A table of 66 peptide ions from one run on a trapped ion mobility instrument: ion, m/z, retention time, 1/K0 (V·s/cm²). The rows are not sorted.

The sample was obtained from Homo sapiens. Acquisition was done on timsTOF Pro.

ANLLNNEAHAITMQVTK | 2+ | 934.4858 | 57.5 min | 1.150
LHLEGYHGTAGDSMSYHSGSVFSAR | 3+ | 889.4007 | 46.8 min | 1.047
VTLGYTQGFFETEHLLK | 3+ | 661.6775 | 76.4 min | 0.913
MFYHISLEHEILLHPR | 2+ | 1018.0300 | 61.3 min | 1.257
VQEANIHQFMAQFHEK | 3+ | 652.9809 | 52.8 min | 0.937
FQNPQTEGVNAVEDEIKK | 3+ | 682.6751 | 52.1 min | 0.942
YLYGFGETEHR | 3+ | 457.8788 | 41.2 min | 0.790
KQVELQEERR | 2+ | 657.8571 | 13.4 min | 0.940
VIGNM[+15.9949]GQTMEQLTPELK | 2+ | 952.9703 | 59.0 min | 1.129
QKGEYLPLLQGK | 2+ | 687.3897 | 48.8 min | 0.987
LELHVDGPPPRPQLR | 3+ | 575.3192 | 47.6 min | 0.828
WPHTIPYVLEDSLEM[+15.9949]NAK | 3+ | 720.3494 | 75.3 min | 0.911
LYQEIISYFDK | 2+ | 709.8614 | 79.7 min | 1.031
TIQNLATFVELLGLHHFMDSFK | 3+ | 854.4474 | 105.6 min | 1.055
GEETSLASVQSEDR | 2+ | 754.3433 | 34.1 min | 0.982
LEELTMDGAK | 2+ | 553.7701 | 39.9 min | 0.865
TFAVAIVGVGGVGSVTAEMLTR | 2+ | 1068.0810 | 97.6 min | 1.247
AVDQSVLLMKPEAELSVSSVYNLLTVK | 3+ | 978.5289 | 102.2 min | 1.054
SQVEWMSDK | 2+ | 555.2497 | 36.6 min | 0.871
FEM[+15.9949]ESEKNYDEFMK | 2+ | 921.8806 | 43.6 min | 1.108
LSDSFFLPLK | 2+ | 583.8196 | 79.6 min | 0.894
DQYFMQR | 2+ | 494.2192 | 36.3 min | 0.825
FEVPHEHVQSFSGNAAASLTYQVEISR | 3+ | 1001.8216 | 66.3 min | 1.050
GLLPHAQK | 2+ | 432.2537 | 20.7 min | 0.796
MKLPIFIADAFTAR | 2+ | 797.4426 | 87.2 min | 1.081
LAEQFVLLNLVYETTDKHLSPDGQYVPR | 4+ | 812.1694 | 96.6 min | 0.955
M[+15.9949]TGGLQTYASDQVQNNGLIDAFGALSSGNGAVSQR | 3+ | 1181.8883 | 89.3 min | 1.144
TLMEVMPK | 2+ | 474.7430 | 46.9 min | 0.817
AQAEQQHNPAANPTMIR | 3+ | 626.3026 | 29.1 min | 0.844
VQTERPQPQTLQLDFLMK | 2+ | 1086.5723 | 71.3 min | 1.252
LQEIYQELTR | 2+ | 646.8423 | 54.1 min | 0.972
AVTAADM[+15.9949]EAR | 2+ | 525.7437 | 15.5 min | 0.848
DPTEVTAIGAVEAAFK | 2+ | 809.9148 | 87.4 min | 1.037
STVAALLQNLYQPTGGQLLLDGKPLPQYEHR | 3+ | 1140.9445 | 91.1 min | 1.152
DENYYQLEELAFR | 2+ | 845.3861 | 81.0 min | 1.062
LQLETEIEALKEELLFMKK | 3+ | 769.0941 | 96.5 min | 1.000
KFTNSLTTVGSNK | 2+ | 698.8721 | 28.7 min | 0.975
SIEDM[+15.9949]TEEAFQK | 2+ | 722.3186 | 43.5 min | 0.972
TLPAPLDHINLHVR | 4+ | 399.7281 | 60.7 min | 0.760
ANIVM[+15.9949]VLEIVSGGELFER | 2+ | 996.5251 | 108.3 min | 1.184
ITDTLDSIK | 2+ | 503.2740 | 40.8 min | 0.852
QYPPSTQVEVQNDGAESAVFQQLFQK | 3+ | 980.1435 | 84.2 min | 1.115
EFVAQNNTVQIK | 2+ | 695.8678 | 42.0 min | 0.994
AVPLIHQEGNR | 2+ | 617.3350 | 26.9 min | 0.927
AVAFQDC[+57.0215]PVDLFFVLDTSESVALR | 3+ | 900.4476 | 109.0 min | 1.104
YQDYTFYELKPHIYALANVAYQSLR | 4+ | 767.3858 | 91.5 min | 0.865
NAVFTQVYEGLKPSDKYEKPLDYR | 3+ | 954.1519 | 61.6 min | 1.080
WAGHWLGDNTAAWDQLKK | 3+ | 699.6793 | 60.8 min | 0.971
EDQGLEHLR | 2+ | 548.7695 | 24.8 min | 0.867
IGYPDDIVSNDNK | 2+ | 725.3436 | 46.2 min | 1.001
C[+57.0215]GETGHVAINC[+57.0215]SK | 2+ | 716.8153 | 18.9 min | 0.995
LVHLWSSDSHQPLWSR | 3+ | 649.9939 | 56.7 min | 0.856
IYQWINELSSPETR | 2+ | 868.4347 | 70.3 min | 1.111
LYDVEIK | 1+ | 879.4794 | 43.2 min | 1.160
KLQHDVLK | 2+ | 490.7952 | 4.5 min | 0.842
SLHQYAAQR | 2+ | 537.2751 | 11.7 min | 0.868
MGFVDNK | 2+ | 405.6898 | 27.4 min | 0.768
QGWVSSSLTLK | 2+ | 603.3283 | 55.9 min | 0.918
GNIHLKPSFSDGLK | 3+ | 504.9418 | 39.2 min | 0.847
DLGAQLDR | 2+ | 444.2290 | 34.4 min | 0.797
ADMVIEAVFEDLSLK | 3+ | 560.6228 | 105.4 min | 0.875
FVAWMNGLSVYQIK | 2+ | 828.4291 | 86.1 min | 1.079
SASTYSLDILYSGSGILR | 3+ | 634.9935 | 86.7 min | 0.901
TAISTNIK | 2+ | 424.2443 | 25.3 min | 0.773
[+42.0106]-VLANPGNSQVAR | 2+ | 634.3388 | 34.4 min | 0.913
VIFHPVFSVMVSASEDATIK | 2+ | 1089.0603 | 81.6 min | 1.253